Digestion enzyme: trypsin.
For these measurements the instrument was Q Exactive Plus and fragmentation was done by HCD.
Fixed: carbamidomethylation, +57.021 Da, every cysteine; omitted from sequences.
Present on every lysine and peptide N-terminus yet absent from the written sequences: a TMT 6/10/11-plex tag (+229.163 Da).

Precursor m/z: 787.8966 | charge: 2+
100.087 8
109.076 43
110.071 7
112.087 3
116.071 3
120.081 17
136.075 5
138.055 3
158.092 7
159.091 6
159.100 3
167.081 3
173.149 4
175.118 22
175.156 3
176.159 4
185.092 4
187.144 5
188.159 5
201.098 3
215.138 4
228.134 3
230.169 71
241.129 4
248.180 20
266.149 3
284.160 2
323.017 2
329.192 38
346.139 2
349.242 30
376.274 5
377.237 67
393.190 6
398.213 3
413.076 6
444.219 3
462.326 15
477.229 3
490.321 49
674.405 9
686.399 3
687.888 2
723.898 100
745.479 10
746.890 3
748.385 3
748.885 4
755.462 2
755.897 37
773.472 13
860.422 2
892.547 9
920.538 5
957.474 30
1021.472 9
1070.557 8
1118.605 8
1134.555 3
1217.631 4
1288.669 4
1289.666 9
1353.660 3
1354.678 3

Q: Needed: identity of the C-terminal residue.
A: R (arginine).

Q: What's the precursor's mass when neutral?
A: Taking the proton mass 1.00728 off the m/z and then multiplying by 2 gives 1573.779 Da.

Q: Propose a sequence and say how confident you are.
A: FLPSVFM(ox)DAM(ox)R
P(correct): 99%

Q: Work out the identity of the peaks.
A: 175.118 is y1+, 393.190 is y3+, 377.237 is b1+, 490.321 is b2+, 674.405 is b4+, 773.472 is b5+, 920.538 is b6+, 158.092 is y1-NH3+, 329.192 is y3-CH4SO+, 444.219 is y4-CH4SO+, 1021.472 is y9-CH4SO+, 1134.555 is y10-CH4SO+, 755.462 is b5-H2O+, 1118.605 is b8-CH4SO+, 349.242 is a1+, 462.326 is a2+, 745.479 is a5+, 892.547 is a6+, 755.897 is precursor-CH4SO++, 266.149 is PSV-H2O internal, 284.160 is PSV internal, 112.087 is imm. R-NH3, 120.081 is imm. F, 230.169 is intact tag

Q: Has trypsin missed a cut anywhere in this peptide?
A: None.

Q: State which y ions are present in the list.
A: y1 and y3.

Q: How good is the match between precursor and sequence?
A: Since the calculated m/z is 787.8991, the error works out to -3.1 ppm.

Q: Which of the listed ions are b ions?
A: b1, b2, b4, b5 and b6.